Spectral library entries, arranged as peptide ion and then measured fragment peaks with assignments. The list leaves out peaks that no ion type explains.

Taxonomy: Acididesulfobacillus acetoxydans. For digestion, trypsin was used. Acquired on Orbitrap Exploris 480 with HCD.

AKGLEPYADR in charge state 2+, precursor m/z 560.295
143.119 2 int(GL-CO)
171.114 2 int(GL)
175.120 14 y(1)
183.114 4 b(2)-NH3
200.140 18 b(2)
239.152 2 b(3)-H2O
240.134 2 b(3)-NH3
257.162 4 b(3)
261.125 1 int(PY)
299.211 2 int(KGL)
300.156 1 int(GLE)
342.250 4 a(4)
344.159 1 y(3)-NH3
361.181 1 y(3)
370.244 3 b(4)
428.253 3 int(KGLE)
447.191 1 int(PYAD)
471.296 2 a(5)
481.280 1 b(5)-H2O
482.260 2 b(5)-NH3
499.291 5 b(5)
516.268 2 y(9)-NH3^2
524.778 21 y(9)^2
604.277 4 y(5)-NH3
621.302 60 y(5)
732.331 3 y(6)-H2O
750.346 25 y(6)
863.431 12 y(7)
920.451 100 y(8)
945.475 2 b(9)
Confidence in the match: very strong